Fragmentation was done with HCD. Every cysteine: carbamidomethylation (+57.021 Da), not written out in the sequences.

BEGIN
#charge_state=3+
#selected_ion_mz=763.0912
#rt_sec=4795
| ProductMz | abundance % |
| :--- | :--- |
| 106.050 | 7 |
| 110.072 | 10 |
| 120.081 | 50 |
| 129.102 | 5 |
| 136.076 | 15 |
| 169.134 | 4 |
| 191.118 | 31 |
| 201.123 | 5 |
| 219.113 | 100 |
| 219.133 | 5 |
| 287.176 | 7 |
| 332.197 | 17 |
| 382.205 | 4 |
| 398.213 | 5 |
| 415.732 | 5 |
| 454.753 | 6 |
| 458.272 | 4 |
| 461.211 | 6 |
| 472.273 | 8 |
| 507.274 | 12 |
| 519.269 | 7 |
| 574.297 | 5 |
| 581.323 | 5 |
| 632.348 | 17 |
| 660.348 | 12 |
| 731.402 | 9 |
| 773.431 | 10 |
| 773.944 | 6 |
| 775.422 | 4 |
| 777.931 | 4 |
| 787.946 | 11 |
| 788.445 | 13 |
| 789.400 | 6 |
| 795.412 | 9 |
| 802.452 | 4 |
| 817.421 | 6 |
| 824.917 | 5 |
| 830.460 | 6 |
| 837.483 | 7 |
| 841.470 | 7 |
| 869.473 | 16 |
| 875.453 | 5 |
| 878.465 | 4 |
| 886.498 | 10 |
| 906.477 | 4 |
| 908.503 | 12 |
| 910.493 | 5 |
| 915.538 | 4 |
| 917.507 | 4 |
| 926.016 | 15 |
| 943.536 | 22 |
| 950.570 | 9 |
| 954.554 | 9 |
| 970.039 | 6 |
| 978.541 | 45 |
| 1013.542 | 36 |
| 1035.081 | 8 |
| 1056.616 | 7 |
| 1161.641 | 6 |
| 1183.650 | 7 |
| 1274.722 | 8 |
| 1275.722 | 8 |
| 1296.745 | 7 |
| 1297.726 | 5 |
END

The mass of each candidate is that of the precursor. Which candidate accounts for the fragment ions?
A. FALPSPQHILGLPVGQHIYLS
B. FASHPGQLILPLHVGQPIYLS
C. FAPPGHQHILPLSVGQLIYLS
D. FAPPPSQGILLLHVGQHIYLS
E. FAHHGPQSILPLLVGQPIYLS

Selected: A, FALPSPQHILGLPVGQHIYLS.

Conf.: 0.99
Fragment annotation: 106.050 is y1; 219.133 is y2; 382.205 is y3; 632.348 is y5; 817.421 is y7; 1013.542 is y9; 507.274 is y9++; 1183.650 is y11; 1296.745 is y12; 773.944 is y14++; 886.498 is y16++; 978.541 is y18++; 219.113 is b2; 332.197 is b3; 878.465 is b8; 1161.641 is b11; 581.323 is b11++; 1274.722 is b12; 1035.081 is b19++; 201.123 is y2-H2O; 970.039 is y18-NH3++; 191.118 is a2; 519.269 is PVGQH internal; 660.348 is PSPQHI internal; 110.072 is imm H; 120.081 is imm F; 136.076 is imm Y; 1275.722 is b12 isotope